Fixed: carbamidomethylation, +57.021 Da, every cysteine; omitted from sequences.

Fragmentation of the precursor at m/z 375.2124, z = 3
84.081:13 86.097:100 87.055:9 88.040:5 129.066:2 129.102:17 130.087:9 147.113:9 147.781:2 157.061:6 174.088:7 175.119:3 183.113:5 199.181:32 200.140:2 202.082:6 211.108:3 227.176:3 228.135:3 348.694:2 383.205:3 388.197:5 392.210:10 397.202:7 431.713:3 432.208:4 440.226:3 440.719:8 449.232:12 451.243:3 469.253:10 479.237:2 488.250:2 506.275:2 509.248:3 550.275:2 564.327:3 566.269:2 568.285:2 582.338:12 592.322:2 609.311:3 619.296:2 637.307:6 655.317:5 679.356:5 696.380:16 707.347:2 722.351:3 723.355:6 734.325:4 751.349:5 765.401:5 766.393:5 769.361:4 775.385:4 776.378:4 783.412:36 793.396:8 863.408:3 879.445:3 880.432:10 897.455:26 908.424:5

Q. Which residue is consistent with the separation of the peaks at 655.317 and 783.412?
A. The gap comes to 128.095. The residue that fits is lysine (K), residue mass 128.095.

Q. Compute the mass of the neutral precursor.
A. It comes to 1122.615 Da, via (m/z − 1.00728) × 3.

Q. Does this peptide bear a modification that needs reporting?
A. Yep: phosphorylation on S6.

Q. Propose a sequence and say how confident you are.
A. ILNKDS(ph)LLK (confidence 98%)

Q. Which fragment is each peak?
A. 86.097 = Imm-L/I; 783.412 = y6; 199.181 = a2; 897.455 = y7; 129.102 = y1-H2O; 84.081 = Imm-K-NH3; 449.232 = y7^2; 392.210 = y6^2; 880.432 = y7-NH3; 130.087 = y1-NH3; 147.113 = y1; 87.055 = Imm-N; 440.719 = y7-NH3^2; 637.307 = y5-H2O; 723.355 = a6; 88.040 = Imm-D; 765.401 = y6-H2O; 751.349 = b6; 655.317 = y5; 734.325 = b6-NH3; 227.176 = b2; 228.135 = int(LN); 383.205 = y6-H2O^2; 440.226 = y7-H2O^2; 879.445 = y7-H2O; 200.140 = int(LN-CO)

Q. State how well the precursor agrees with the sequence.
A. The expected m/z is 375.2089, making the error +9.2 ppm.

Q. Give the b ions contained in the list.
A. b2 and b6.

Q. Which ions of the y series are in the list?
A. y1, y5, y6 and y7.

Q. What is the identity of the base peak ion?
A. For m/z 86.097, the assignment is Imm-L/I: the immonium ion of leucine or isoleucine.